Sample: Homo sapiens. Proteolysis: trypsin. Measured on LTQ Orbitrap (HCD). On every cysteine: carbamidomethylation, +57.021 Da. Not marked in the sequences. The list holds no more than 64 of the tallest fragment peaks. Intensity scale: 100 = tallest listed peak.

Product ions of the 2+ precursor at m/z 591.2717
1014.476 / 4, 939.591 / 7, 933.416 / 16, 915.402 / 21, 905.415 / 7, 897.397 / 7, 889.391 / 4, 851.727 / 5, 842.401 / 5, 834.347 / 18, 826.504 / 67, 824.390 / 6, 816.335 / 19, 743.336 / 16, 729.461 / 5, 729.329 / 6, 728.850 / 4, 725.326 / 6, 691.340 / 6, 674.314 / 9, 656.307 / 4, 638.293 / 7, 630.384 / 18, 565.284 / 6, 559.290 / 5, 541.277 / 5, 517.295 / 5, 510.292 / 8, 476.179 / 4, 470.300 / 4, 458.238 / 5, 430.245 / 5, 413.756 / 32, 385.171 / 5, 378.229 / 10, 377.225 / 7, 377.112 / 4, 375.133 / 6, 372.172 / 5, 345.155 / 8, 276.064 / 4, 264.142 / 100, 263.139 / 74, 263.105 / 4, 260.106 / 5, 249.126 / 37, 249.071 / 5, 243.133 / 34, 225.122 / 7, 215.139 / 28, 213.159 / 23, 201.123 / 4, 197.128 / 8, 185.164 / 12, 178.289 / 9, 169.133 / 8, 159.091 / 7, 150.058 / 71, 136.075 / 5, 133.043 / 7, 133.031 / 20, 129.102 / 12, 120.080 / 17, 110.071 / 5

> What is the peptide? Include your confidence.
{"WGTLTDCVVM": "high, 98%"}

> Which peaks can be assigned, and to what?
y1 150.058 | y2 249.126 | b3 345.155 | b4 458.238 | b5 559.290 | b6 674.314 | b7 834.347 | b8 933.416 | b5-18 541.277 | b6-18 656.307 | b7-18 816.335 | b8-18 915.402 | b9-18 1014.476 | a4 430.245 | a8 905.415 | int. DCV 375.133 | int. TDC 377.112 | int. TDCV 476.179 | immonium C(cam) 133.043 | immonium W 159.091

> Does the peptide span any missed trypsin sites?
Zero.

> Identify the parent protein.
Heterogeneous nuclear ribonucleoprotein A1 (HNRNPA1, P09651), residues 37 to 46; it is shared, with other genes numbering 3.

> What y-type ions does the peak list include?
y1 and y2.

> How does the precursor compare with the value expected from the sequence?
m/z (calc) = 591.2701; error = +2.7 ppm.